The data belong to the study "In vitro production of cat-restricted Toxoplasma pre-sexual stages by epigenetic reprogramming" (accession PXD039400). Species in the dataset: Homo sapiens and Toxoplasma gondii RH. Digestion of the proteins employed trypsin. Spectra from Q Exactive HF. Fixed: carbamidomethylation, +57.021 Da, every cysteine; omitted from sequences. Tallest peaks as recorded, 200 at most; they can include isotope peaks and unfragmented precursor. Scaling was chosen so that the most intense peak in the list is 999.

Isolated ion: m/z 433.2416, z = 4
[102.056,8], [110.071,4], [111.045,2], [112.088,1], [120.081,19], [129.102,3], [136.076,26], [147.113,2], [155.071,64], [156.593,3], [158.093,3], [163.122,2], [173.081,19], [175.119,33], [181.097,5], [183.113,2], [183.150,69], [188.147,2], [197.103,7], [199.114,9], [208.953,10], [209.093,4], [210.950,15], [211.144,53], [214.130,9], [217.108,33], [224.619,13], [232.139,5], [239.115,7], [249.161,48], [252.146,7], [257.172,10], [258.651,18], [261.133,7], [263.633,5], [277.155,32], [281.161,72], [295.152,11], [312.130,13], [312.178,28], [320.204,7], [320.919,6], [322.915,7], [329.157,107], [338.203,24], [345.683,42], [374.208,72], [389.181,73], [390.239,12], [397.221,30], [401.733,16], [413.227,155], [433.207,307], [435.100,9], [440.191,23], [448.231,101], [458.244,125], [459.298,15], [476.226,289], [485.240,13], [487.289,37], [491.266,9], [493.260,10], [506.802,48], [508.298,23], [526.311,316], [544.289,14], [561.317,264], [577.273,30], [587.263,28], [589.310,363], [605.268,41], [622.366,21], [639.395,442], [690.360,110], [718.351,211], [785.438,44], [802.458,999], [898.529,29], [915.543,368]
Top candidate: GRDFLEPLYLLTHR
Estimated probability: 0.99
Modifications: none
Chemical formula: C80H124N22O21
Calculated mass: 1728.9311 Da
Error: +3.6 ppm
Explained intensity: 80%
Source protein: Importin-beta N-terminal domain-containing protein (BN1205_063990, V4ZJA7)
Protein positions: 441-454
Precursor neutral mass: 1728.937 Da
Peak identities: 802.458: y6, 639.395: y5, 915.543: y7, 589.310: b5, 526.311: y4, 476.226: b4, 561.317: a5, 718.351: b6, 413.227: y3, 690.360: a6, 329.157: b3, 448.231: a4, 374.208: internal-PLY, 183.150: internal-PL-CO, 211.144: internal-PL, 506.802: y8^2+, 249.161: internal-LY-CO, 785.438: y6-NH3, 487.289: internal-PLYL, 175.119: y1, 277.155: internal-LY, 312.178: y2, 136.076: Y immonium, 338.203: y8^3+, 508.298: y4-H2O, 622.366: y5-NH3, 120.081: F immonium, 401.733: y6^2+, 312.130: b3-NH3, 390.239: internal-LYL, 295.152: y2-NH3, 214.130: b2, 102.056: E immonium, 239.115: internal-TH, 197.103: b2-NH3, 320.204: y5^2+, 110.071: H immonium, 158.093: y1-NH3, 156.593: y2^2+, 112.088: R-NH3 immonium